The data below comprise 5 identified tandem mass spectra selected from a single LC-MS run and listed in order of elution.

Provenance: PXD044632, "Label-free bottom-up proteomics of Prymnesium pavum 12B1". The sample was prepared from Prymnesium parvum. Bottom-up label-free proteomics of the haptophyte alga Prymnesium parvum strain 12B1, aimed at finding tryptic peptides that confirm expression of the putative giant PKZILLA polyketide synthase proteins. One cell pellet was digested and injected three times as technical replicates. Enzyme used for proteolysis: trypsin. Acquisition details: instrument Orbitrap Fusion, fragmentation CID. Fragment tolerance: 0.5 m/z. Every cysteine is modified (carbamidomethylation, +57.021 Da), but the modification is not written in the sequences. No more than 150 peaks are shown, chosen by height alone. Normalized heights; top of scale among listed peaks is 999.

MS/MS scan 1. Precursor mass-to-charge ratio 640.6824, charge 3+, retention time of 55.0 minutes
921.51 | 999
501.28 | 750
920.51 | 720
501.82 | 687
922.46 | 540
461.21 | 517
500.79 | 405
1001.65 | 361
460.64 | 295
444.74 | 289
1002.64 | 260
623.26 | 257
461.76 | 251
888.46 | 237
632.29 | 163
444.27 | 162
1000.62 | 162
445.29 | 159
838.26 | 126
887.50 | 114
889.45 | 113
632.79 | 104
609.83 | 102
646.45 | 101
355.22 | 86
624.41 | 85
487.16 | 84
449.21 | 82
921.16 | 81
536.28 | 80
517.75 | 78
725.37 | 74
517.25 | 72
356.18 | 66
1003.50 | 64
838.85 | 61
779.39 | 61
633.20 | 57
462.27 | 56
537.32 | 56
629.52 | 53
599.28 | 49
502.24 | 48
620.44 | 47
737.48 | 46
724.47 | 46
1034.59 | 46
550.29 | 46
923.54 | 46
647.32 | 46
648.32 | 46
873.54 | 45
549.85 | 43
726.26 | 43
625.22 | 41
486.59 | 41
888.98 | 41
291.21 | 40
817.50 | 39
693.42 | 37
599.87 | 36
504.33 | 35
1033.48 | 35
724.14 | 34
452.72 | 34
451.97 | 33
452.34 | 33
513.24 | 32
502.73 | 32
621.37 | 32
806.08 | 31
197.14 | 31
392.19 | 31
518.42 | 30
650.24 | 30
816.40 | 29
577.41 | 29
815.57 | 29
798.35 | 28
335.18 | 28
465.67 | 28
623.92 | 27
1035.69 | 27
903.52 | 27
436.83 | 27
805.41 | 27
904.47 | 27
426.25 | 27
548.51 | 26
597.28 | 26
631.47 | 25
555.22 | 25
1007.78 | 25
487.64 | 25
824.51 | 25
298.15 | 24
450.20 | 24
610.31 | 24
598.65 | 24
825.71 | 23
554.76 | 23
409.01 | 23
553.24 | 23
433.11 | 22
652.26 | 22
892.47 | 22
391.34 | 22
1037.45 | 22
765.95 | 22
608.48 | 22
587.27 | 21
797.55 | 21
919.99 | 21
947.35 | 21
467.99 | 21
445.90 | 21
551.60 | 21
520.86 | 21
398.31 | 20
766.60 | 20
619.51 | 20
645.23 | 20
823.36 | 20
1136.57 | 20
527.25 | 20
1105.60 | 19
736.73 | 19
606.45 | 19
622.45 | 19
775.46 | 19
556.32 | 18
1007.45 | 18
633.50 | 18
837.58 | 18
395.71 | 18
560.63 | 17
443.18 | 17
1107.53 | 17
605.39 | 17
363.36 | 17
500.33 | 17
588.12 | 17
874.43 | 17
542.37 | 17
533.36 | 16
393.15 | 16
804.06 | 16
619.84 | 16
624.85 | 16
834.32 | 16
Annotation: y3 +GSK at 291.21, y4 +T at 392.19, y5 +G at 449.21, y6 +S at 536.28, y7 +S at 623.26, y10 +PVT at 920.51, y10(2+) at 461.21, y11 +I at 1033.48, b3 +KPE at 355.22, b6 +PPA at 620.44, b8 +PV at 816.40, b9(2+) +A at 444.74, b10 +I at 1000.62, b10(2+) at 501.28, y9-H2O at 805.41, b9 or b19(2+) at 887.50, y5 13C at 450.20
Candidate sequences:
  KPEPPAPVAIPVTSSGTGSK (confidence 99%)

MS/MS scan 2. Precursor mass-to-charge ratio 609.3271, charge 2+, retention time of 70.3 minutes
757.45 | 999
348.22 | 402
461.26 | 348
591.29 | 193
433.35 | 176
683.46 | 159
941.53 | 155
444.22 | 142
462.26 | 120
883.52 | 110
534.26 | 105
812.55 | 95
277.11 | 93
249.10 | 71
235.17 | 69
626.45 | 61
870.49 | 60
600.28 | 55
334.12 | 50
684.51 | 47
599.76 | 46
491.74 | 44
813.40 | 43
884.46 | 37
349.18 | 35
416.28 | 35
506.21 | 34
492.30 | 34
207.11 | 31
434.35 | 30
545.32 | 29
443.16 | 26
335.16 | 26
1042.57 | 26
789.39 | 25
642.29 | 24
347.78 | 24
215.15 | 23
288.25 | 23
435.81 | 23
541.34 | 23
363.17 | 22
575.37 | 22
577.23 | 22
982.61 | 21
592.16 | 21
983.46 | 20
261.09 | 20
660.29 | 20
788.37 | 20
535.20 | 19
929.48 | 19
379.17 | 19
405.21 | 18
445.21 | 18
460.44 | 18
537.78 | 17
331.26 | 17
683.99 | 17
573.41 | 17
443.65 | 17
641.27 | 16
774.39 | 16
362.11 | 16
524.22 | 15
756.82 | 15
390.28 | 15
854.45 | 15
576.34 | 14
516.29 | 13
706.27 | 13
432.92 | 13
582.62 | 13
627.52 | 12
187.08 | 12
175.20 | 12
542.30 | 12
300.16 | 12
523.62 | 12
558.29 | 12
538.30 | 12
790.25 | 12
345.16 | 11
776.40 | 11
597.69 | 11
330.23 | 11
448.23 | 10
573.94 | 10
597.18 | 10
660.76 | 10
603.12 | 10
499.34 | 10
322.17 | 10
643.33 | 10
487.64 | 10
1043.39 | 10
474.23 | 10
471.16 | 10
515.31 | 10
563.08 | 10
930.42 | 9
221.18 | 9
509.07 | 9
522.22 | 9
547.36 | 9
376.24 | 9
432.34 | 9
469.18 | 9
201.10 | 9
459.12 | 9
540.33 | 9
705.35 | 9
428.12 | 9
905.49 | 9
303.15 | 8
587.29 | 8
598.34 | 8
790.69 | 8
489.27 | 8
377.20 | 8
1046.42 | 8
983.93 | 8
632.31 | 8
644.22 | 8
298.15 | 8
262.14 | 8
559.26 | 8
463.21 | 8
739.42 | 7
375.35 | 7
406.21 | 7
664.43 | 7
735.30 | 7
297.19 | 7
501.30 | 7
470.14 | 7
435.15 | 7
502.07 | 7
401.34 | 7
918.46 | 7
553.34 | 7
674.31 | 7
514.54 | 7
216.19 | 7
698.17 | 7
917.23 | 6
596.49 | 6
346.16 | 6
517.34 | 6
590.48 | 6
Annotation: y4 at 444.22, y5 +T at 545.32, y7 +PD at 757.45, y8 +L at 870.49, y8(2+) at 435.81, y9 +A at 941.53, b2 +LY at 277.11, b3 +A at 348.22, b4 +L at 461.26, y6-H2O at 642.29, a2 at 249.10, a4 at 433.35, y4 13C at 445.21, b4 13C at 462.26, y6-H2O 13C at 643.33
Candidate sequences:
  LYALPDTPATR (confidence 99%)

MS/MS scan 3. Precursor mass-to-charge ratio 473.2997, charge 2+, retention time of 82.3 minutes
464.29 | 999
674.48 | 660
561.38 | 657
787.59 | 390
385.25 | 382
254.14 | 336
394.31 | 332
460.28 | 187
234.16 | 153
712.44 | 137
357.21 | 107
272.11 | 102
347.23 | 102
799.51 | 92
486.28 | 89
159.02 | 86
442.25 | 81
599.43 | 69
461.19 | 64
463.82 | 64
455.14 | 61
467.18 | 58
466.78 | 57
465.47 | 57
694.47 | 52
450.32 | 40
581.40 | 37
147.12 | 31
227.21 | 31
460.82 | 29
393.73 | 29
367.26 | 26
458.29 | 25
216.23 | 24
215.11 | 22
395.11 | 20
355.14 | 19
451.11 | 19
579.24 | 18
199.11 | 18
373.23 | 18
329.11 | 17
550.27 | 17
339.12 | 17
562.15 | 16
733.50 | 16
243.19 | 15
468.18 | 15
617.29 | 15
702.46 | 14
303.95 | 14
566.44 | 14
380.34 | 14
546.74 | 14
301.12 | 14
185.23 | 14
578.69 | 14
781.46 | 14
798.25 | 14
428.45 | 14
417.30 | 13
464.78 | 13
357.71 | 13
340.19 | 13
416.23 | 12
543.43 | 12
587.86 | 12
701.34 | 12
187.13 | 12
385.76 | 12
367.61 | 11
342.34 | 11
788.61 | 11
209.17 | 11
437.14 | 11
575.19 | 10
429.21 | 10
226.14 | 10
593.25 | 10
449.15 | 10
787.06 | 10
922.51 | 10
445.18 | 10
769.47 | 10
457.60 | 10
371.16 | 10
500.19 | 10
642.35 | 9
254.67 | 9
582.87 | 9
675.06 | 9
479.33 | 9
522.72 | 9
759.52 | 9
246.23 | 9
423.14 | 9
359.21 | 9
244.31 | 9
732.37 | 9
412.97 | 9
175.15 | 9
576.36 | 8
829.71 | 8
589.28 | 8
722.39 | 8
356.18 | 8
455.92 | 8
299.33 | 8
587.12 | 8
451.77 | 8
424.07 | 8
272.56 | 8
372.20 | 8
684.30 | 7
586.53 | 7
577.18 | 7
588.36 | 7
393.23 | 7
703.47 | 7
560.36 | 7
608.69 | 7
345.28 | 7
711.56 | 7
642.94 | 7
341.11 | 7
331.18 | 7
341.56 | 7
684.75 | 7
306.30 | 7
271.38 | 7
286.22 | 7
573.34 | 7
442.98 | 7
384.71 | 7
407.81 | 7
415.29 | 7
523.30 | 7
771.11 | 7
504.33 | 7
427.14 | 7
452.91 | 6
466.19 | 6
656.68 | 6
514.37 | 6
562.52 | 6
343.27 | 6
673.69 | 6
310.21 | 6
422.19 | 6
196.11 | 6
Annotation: y1 +K at 147.12, y2 +S at 234.16, y3 +L at 347.23, y4 +I at 460.28, y5 +T at 561.38, y6 +I at 674.48, y7 +L at 787.59, y7(2+) at 394.31, b2 +GT at 159.02, b3 +L at 272.11, b4 +I at 385.25, b5 +T at 486.28, b6 +I at 599.43, b7 +L at 712.44, b8 +S at 799.51, y2-H2O at 216.23, y4-H2O at 442.25, b3-H2O at 254.14, b4-H2O at 367.26, b6-H2O at 581.40, b7-H2O at 694.47, a4 at 357.21, a5 at 458.29, prec-H2O(2+) at 464.29, y7 13C at 788.61
Candidate sequences:
  GTLITILSK (confidence 99%)

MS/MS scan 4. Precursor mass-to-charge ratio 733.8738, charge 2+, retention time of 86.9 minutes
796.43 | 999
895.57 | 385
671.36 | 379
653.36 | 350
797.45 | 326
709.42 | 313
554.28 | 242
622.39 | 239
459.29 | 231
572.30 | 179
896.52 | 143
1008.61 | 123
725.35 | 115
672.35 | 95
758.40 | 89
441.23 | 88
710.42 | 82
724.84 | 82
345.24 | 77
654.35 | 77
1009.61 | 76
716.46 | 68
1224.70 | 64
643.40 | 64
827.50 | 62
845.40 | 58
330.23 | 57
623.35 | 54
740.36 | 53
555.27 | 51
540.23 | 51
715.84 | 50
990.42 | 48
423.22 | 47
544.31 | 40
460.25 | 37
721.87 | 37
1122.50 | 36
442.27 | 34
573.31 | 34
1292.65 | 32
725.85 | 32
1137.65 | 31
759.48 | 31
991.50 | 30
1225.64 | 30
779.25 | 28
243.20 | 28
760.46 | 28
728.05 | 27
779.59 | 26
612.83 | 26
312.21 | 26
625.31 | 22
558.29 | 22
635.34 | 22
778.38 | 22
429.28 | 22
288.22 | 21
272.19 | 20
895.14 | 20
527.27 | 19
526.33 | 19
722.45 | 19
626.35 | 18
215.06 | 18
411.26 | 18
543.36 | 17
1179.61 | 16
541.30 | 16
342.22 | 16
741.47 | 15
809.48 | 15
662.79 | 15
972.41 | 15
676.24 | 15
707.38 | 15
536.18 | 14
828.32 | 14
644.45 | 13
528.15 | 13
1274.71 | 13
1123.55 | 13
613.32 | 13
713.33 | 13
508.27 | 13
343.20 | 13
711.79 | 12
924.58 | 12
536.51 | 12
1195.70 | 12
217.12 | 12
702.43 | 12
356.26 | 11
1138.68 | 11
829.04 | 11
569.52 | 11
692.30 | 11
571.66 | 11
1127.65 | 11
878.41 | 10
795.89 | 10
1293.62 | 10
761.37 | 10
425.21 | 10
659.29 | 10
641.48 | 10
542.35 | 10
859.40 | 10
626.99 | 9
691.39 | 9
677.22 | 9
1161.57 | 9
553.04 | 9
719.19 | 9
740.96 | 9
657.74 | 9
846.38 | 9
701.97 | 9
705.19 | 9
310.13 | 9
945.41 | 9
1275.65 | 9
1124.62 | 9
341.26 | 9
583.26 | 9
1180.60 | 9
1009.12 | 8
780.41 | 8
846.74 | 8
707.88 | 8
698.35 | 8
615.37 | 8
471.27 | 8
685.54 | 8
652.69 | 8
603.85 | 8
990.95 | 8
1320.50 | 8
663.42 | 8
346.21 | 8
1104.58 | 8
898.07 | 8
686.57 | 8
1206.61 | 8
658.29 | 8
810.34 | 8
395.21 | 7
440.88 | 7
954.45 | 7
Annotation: y2 +LR at 288.22, y3 +G at 345.24, y5 +YN at 622.39, y6 +S at 709.42, y7 +S at 796.43, y8 +V at 895.57, y9 +L at 1008.61, y10 +E at 1137.65, y11 +S at 1224.70, y11(2+) at 612.83, b2 +EL at 243.20, b3 +S at 330.23, b5 +EL at 572.30, b6 +V at 671.36, b7 +S at 758.40, b8 +S at 845.40, b10 +YN at 1122.50, b12 +GL at 1292.65, y7-H2O at 778.38, b3-H2O at 312.21, b4-H2O at 441.23, b5-H2O at 554.28, b6-H2O at 653.36, b7-H2O at 740.36, b8-H2O at 827.50, a5 at 544.31, a6 at 643.40, b4 or y4 at 459.29, prec-H2O(2+) at 724.84, b5 13C at 573.31, y5 13C at 623.35, b6-H2O 13C at 654.35, b6 13C at 672.35, y6 13C at 710.42, b7 13C at 759.48, y7 13C at 797.45, b8-H2O 13C at 828.32, b8 13C at 846.38, y8 13C at 896.52, b10 13C at 1123.55, y10 13C at 1138.68, y11 13C at 1225.64, b12 13C at 1293.62
Candidate sequences:
  ELSELVSSYNGLR (confidence 99%)

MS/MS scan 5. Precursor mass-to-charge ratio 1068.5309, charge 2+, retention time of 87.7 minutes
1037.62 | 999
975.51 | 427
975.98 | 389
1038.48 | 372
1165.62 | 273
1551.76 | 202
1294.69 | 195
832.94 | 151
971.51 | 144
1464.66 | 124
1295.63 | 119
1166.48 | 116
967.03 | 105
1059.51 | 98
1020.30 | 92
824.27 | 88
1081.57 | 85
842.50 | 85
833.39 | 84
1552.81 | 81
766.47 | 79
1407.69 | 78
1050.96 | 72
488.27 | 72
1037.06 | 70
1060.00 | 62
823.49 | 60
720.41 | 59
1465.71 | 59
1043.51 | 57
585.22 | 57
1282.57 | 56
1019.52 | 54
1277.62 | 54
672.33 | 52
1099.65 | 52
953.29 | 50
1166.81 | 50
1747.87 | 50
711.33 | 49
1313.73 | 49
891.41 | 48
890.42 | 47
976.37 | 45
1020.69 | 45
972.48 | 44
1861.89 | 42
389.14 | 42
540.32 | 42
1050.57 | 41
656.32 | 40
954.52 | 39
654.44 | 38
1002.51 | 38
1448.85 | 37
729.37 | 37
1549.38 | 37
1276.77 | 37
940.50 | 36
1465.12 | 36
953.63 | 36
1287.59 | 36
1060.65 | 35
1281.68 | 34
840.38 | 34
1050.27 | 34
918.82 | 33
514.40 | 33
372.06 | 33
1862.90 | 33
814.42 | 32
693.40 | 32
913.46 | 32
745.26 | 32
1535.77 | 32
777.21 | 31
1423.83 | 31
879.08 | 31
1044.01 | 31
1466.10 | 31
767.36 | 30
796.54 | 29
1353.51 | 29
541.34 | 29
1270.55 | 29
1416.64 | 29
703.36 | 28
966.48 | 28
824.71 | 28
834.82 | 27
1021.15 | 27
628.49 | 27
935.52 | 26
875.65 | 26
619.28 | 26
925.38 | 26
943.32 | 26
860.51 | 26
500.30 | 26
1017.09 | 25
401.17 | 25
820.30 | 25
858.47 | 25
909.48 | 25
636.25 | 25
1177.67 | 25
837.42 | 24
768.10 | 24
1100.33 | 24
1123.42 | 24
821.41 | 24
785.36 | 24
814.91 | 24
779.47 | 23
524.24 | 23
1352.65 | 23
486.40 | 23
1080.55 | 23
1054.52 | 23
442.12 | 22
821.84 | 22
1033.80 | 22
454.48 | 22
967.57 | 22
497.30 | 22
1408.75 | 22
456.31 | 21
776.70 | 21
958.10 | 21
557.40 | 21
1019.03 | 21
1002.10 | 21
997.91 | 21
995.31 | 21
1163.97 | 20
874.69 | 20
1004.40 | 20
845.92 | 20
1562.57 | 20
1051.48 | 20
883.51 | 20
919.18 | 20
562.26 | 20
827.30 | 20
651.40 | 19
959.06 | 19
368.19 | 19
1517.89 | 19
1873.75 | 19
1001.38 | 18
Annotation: y4 at 389.14, y5 +V at 488.27, y6 +M at 619.28, y7 +T at 720.41, y8 +Y at 883.51, y9 +G at 940.50, y10 +P at 1037.62, y11 +K at 1165.62, y12 +E at 1294.69, y13 +L at 1407.69, y14 +G at 1464.66, y15 +S at 1551.76, y16(2+) +L at 832.94, y19(2+) +LGD at 975.51, b6 at 585.22, b7 +S at 672.33, b8 +G at 729.37, b9 +L at 842.50, b10 +E at 971.51, b11 +K at 1099.65, b14 +PGY at 1416.64, b15 +T at 1517.89, b17 +MV at 1747.87, b18 +N at 1861.89, y7-NH3 at 703.36, y10-H2O at 1019.52, y12-NH3 at 1277.62, b8-H2O at 711.33, b11-H2O at 1081.57, a9 at 814.42, b9-H2O or y16-H2O(2+) at 824.27, prec-H2O(2+) at 1059.51, b10 13C at 972.48, y10 13C at 1038.48, y11 13C at 1166.48, y12 13C at 1295.63, y13 13C at 1408.75, y15 13C at 1552.81, b18 13C at 1862.90
Candidate sequences:
  ADLGDLSGLEKPGYTMVNGAK (confidence 99%)